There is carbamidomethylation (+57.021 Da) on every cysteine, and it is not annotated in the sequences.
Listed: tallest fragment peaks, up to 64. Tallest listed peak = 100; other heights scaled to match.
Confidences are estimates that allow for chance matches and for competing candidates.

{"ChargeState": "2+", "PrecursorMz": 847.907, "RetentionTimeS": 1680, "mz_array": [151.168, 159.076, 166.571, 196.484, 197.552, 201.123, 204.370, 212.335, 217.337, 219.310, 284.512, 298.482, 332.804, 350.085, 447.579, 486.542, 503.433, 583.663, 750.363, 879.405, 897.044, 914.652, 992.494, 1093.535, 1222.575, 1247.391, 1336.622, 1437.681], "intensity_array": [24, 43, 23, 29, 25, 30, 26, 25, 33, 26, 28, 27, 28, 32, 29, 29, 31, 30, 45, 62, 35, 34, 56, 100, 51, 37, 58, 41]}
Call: SAVTNETLENTDSSVK 99%
Mods: none
Molecular formula: C68H115N19O31
Matched intensity: 47%
Cleavages seen: 8 of 15
Species: Flavobacterium johnsoniae
Neutral mass: 1693.799 Da
Order not fixed by the main ion series: S1-A2, N10-K16
Peak identities:
1093.54: y10
879.41: y8
1336.62: y12
992.49: y9
1222.58: y11
750.36: y7
159.08: b2
1437.68: y13
201.12: int VT

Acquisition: Sample: Flavobacterium johnsoniae UW101. Recorded for this sample: strain: UW101; extract: SDS-PAGE gel bands, trypsin digest. The protein sample was treated with trypsin for digestion. The instrument used was Orbitrap Fusion Lumos.